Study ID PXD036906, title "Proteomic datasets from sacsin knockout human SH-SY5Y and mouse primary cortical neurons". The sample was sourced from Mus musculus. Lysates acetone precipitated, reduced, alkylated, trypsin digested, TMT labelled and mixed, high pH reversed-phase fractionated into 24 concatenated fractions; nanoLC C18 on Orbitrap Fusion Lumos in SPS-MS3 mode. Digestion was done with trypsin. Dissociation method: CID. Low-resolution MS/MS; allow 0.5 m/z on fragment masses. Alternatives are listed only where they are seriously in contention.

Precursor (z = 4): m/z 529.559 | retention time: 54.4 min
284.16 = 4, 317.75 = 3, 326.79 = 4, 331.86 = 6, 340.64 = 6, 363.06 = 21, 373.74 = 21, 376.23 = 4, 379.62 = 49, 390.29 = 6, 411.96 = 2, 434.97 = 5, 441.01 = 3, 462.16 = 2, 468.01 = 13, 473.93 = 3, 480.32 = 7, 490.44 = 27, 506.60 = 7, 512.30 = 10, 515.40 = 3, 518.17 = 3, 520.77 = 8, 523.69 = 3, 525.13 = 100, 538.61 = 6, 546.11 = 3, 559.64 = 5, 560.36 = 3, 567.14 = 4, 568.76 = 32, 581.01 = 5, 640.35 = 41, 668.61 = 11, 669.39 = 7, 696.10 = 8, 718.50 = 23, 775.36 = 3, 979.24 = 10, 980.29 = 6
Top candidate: (tmt)-LHSLVK(tmt)PSVDFVC(cam)R
Confidence in the match: 0.99
Chemical formula: C90[13C]8H161N23[15N]2O24S; Calculated mass: 2114.2076 Da; Taxon: Mus musculus; Neutral mass: 2114.207 Da; Stretches of unproven order: L1-H2, P7-V9, F11-R14
Labelled peaks: 581.01 (y4), 696.10 (y5 +D), 979.24 (y8 +PSV), 490.44 (y8^2+), 668.61 (y9^2+ +K(tmt)), 718.50 (y10^2+ +V), 480.32 (b2 +(tmt)-LH), 567.14 (b3 +S), 284.16 (b3^2+), 340.64 (b4^2+ +L), 390.29 (b5^2+ +V), 568.76 (b6^2+ +K(tmt)), 512.30 (b10^3+), 462.16 (b2-H2O), 468.01 (b9-H2O^3+), 525.13 (prec-H2O^4+), 980.29 (y8 isotope)